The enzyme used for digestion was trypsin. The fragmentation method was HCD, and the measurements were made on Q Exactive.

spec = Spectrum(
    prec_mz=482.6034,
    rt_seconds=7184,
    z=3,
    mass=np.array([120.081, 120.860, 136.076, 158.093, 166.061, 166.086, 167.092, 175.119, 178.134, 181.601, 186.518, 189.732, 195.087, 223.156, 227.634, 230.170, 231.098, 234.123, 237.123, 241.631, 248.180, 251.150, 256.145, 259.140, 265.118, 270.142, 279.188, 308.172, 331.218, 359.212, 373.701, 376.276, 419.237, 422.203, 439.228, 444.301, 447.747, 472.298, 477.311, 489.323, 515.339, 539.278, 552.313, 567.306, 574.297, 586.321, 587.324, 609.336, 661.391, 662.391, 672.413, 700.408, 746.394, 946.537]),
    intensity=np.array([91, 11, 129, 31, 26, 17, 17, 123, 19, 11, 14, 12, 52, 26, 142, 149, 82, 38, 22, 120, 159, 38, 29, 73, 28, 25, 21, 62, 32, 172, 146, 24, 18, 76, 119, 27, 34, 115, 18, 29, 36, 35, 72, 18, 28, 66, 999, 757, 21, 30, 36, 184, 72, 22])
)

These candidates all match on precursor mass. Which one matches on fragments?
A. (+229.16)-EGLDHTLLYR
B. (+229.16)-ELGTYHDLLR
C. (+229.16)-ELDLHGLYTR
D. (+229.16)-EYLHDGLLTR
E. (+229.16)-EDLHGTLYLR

Candidate C.

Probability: 99%
Peak identities: {"175.119": "y1", "439.228": "y3", "552.313": "y4", "609.336": "y5", "746.394": "y6", "373.701": "y6 2+", "359.212": "b1", "472.298": "b2", "587.324": "b3", "700.408": "b4", "419.237": "b5 2+", "447.747": "b6 2+", "158.093": "y1-NH3", "259.140": "y2-NH3", "422.203": "y3-NH3", "331.218": "a1", "444.301": "a2", "672.413": "a4", "167.092": "internal HG-CO", "195.087": "internal HG", "223.156": "internal LH-CO", "237.123": "internal YT-CO", "251.150": "internal LH", "265.118": "internal YT", "308.172": "internal LHG", "136.076": "Imm-Y", "230.170": "intact tag"}